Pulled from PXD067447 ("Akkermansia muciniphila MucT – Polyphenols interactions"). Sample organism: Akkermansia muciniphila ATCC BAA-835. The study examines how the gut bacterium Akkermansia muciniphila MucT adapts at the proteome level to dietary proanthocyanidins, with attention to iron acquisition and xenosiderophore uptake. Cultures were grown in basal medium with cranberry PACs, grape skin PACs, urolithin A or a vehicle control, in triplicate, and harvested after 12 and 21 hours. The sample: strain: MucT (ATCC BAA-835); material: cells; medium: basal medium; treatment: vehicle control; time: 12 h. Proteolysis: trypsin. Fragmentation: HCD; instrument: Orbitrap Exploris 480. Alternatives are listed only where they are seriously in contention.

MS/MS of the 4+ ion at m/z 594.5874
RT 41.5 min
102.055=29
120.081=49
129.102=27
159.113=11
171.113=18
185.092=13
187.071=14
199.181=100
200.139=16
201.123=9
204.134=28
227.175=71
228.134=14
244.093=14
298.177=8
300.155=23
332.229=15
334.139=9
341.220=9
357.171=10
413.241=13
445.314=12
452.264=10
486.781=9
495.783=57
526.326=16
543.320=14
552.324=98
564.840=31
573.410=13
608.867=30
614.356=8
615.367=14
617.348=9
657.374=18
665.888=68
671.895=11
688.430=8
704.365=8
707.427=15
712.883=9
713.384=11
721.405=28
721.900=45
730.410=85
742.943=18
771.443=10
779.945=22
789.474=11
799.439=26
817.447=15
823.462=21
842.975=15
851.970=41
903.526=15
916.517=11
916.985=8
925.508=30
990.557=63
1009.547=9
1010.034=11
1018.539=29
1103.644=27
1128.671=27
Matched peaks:
102.055: immonium E
120.081: immonium F
129.102: y1-H2O
171.113: int(IG)
187.071: int(GE)
199.181: a2
200.139: int(NL-CO)
201.123: int(LS)
204.134: y2
227.175: b2
228.134: int(NL)
244.093: int(EN)
300.155: int(IGE)
332.229: y3
334.139: int(GEF)
341.220: int(NLL)
413.241: int(LIGE)
445.314: y4
452.264: y8 2+
486.781: y9-H2O 2+
495.783: y9 2+
526.326: b5
543.320: y10-H2O 2+
552.324: y10 2+
573.410: y5
608.867: y11 2+
657.374: y12-NH3 2+
665.888: y12 2+
688.430: y6
721.405: y13-H2O 2+
721.900: y13-NH3 2+
730.410: b7
779.945: y14 2+
799.439: b8-H2O
817.447: b8
823.462: y15 2+
851.970: y16 2+
903.526: y8
916.517: b9
916.985: y17-NH3 2+
925.508: y17 2+
990.557: y9
1018.539: y19 2+
1103.644: y10
Top hit: LLIGEFGSVENLLSNTDKLKGK
Match confidence: 99%
Precursor error: +4.1 ppm
Protein's organism: Akkermansia muciniphila
Order taken from the database: G4-E5, N15-T16, G21-K22